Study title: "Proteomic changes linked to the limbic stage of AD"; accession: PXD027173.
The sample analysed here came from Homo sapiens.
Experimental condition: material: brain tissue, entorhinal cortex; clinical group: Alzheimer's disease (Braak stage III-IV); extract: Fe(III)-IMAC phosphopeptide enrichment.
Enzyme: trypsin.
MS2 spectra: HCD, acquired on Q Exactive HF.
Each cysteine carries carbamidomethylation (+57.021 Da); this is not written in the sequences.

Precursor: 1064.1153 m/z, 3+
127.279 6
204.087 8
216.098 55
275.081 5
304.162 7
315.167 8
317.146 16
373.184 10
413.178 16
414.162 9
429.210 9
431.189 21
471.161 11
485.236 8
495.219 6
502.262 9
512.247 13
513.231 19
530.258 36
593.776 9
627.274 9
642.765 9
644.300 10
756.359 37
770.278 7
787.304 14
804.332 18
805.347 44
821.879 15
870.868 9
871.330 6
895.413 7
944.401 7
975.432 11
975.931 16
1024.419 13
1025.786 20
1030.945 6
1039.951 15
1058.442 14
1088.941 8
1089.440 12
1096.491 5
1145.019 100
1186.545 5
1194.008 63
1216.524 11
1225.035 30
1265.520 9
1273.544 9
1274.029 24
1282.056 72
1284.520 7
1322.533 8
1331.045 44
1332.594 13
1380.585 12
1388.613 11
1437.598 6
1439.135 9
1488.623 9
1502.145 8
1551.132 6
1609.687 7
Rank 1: TNTNVNCPIECFMPLDVQADREDS[Phospho]RE, probability 0.99
Chemical formula: C126H201N38O51PS3
Monoisotopic mass: 3189.3203 Da
Mass error: +1.2 ppm
Explained intensity: 89%
Bonds covered: 15 of 25
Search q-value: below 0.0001
Source protein: Fibronectin (FN1, P02751)
Position in protein: 2452-2477
Residues the ladder does not order: T1-N2, P8-I9, P14-D16, V17-D20, R21-D23, R25-E26
Explained peaks: b2 216.098 | int NC 275.081 | y2 304.162 | int TNV 315.167 | b3 317.146 | y3-H3PO4 373.184 | b4-H2O 413.178 | b4-NH3 414.162 | int NTNV 429.210 | b4 431.189 | y3 471.161 | a5 502.262 | b5-H2O 512.247 | b5-NH3 513.231 | b5 530.258 | y10-H3PO4²⁺ 593.776 | b6-NH3 627.274 | y10²⁺ 642.765 | b6 644.300 | y13-H3PO4²⁺ 756.359 | b7-NH3 787.304 | b7 804.332 | y13²⁺ 805.347 | y14-H3PO4²⁺ 821.879 | y14²⁺ 870.868 | y6 871.330 | y15-H3PO4²⁺ 895.413 | y15²⁺ 944.401 | y16-H3PO4²⁺ 975.432 | y16-H3PO4²⁺ isotope 975.931 | y16²⁺ 1024.419 | y17-H3PO4²⁺ 1039.951 | prec-NH3³⁺ 1058.442 | y17²⁺ 1088.941 | y17²⁺ isotope 1089.440 | y18-H3PO4²⁺ 1096.491 | y19-H3PO4²⁺ 1145.019 | y10-H3PO4 1186.545 | y19²⁺ 1194.008 | y20-H3PO4²⁺ 1225.035 | y20-NH3²⁺ 1265.520 | y20²⁺ 1274.029 | y21-H3PO4²⁺ 1282.056 | y10 1284.520 | y21-NH3²⁺ 1322.533 | y21²⁺ 1331.045 | y22²⁺ 1380.585 | y23-H3PO4²⁺ 1388.613 | y23²⁺ 1437.598 | y24-H3PO4²⁺ 1439.135 | y13 1609.687